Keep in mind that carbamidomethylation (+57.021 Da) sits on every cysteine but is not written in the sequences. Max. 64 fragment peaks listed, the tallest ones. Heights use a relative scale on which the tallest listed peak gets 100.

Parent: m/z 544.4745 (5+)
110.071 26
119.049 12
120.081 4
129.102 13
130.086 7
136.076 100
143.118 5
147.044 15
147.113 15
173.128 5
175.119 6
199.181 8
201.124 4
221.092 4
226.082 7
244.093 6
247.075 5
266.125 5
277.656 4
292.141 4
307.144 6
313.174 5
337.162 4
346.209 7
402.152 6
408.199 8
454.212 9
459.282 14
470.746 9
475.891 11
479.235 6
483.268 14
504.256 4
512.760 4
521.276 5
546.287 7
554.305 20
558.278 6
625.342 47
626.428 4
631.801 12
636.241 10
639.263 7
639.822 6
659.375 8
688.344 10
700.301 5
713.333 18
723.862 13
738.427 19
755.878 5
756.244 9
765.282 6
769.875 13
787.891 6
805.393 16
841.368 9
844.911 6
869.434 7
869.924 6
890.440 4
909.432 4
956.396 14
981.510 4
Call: YGSLHEVQIHNM(ox)LAQNELAAHQAK (prob. 0.99)
Mods: oxidation on M12 | Formula: C117H184N36O37S | Error: +0.6 ppm | Bond coverage: 11 of 23 | Taxon: Dehalobacter restrictus | Residues whose order the peaks leave open: Y1-G2, S3-M12, N16-E17, Q22-A23
Peaks accounted for: imm. Y = 136.076 | y6 = 625.342 | imm. H = 110.071 | y5 = 554.305 | y7 = 738.427 | b12^2 = 713.333 | b14^2 = 805.393 | y1 = 147.113 | y4 = 483.268 | b13^2 = 769.875 | y1-H2O = 129.102 | b12^3 = 475.891 | int. AAHQ = 408.199 | y1-NH3 = 130.086 | y10-H2O^2 = 546.287 | y3 = 346.209 | int. NE-H2O = 226.082 | int. NE = 244.093 | y6^2 = 313.174 | int. HQ = 266.125 | y5^2 = 277.656 | y9 = 981.510 | y2-NH3 = 201.124 | int. AHQ = 337.162 | b2 = 221.092

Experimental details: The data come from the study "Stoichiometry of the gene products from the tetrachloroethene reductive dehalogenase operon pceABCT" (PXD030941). This one is from Dehalobacter restrictus. Peptides were generated by digestion with trypsin. Data were collected with HCD fragmentation on Orbitrap Exploris 480.